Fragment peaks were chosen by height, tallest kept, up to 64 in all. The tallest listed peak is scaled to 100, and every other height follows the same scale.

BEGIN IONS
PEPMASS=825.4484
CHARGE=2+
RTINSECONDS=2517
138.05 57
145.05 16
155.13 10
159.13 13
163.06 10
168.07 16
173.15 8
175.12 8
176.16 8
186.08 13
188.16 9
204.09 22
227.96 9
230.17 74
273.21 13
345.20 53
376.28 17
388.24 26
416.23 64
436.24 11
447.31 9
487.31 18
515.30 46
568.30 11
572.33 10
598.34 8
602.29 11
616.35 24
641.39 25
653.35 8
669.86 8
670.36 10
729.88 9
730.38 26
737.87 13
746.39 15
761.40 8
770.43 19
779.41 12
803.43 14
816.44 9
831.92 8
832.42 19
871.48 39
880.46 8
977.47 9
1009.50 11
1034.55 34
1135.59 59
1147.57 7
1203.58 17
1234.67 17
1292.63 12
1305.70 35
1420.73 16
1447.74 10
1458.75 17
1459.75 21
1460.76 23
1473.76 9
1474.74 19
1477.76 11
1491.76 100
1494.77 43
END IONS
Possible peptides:
#1 (+229.16)-DAVTYTEH(+57.02)AK(+229.16): 90%
Modified residues: a TMT 6/10/11-plex tag on the N-terminus, carbamidomethylation on H8 and a TMT 6/10/11-plex tag on K10; Chemical formula: C67[13C]8H118N16[15N]2O23; Precursor mass error: -0.2 ppm; Matched intensity: 51%; Protein match: Histone H4 (His4, P84040); Neutral mass: 1648.882 Da
Matched peaks:
m/z 376.28: y1
m/z 447.31: y2
m/z 641.39: y3
m/z 770.43: y4
m/z 871.48: y5
m/z 436.24: y5++
m/z 1034.55: y6
m/z 1135.59: y7
m/z 568.30: y7++
m/z 1234.67: y8
m/z 1305.70: y9
m/z 653.35: y9++
m/z 345.20: b1
m/z 416.23: b2
m/z 515.30: b3
m/z 616.35: b4
m/z 779.41: b5
m/z 880.46: b6
m/z 1009.50: b7
m/z 1203.58: b8
m/z 602.29: b8++
m/z 598.34: b4-H2O
m/z 761.40: b5-H2O
m/z 388.24: a2
m/z 487.31: a3
m/z 816.44: p-H2O++
m/z 230.17: cleaved tag

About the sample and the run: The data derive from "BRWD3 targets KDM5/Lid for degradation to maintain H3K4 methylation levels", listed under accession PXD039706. The biological material was derived from Drosophila melanogaster. Sample conditions: material: embryos; time: 18-24 h after egg laying; extract: anti-HA immunoprecipitation; mixed conditions: BRWD3-HA IP and Oregon-R control IP, 3 replicates each. Protein digestion was performed with trypsin. The spectra come from Orbitrap Fusion, and fragmentation was by HCD.